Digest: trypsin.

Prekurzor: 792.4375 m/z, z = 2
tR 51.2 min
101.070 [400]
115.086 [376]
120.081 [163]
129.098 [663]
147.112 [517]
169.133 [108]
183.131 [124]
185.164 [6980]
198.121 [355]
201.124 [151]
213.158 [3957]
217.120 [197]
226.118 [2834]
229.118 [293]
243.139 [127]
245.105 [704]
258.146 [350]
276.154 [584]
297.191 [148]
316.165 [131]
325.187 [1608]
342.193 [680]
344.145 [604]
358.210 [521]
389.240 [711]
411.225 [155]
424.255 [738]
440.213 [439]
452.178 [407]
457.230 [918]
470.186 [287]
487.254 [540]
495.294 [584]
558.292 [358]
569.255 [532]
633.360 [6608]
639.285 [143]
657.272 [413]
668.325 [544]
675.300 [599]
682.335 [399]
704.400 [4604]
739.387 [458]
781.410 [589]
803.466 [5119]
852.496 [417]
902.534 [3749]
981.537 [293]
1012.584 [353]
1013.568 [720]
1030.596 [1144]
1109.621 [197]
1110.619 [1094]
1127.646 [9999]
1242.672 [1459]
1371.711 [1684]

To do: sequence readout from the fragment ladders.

The precursor at m/z 792.4375 with charge 2+ has a neutral mass of 1582.860 Da.

The y-ion series, read from the C-terminus, with a start of 19.018 (water plus a proton):
y1 147.112: +128.094 = K
y2 276.154: +129.042 = E
y3 389.240: +113.086 = L/I
y5 633.360: +244.120 = a gap that could be F + P, or L/I + M
y6 704.400: +71.040 = A
y7 803.466: +99.066 = V
y8 902.534: +99.068 = V
y9 1030.596: +128.062 = Q
y10 1127.646: +97.050 = P
y11 1242.672: +115.026 = D
y12 1371.711: +129.039 = E
Last y ion to MH+: 212.16 = a gap that could be L/I + V

b fragments, read from the N-terminus, starting with one proton (1.007):
b2 213.158: +212.151 = a gap that could be L/I + V
b4 457.230: +244.072 = a gap that could be D + E, or M(+15.99) + P
b6 682.335: +225.105 = a gap that could be P + Q
b7 781.410: +99.075 = V

That gives {212.151}EDPQVVA{244.120}LEK; these steps do not settle the rest. L is written for L/I.

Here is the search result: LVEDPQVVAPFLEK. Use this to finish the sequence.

212.151 = LV (calculated 212.152)
244.120 = PF (calculated 244.121)
Calculated mass 1582.861 Da; observed 1582.860 Da.

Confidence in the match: 99%
Ion assignments:
* 147.112 = y1
* 276.154 = y2
* 389.240 = y3
* 633.360 = y5
* 704.400 = y6
* 803.466 = y7
* 902.534 = y8
* 1030.596 = y9
* 1127.646 = y10
* 1242.672 = y11
* 1371.711 = y12
* 213.158 = b2
* 457.230 = b4
* 682.335 = b6
* 781.410 = b7
* 258.146 = y2-H2O
* 1012.584 = y9-H2O
* 1013.568 = y9-NH3
* 1109.621 = y10-H2O
* 1110.619 = y10-NH3
* 185.164 = a2
* 198.121 = PQ-CO internal
* 201.124 = VE-CO internal
* 226.118 = PQ internal
* 229.118 = VE internal
* 316.165 = APF internal
* 325.187 = PQV internal
* 344.145 = VED internal
* 358.210 = PFL internal
* 424.255 = PQVV internal
* 440.213 = DPQV internal
* 470.186 = EDPQ internal
* 487.254 = PFLE internal
* 495.294 = PQVVA internal
* 101.070 = immonium Q
* 120.081 = immonium F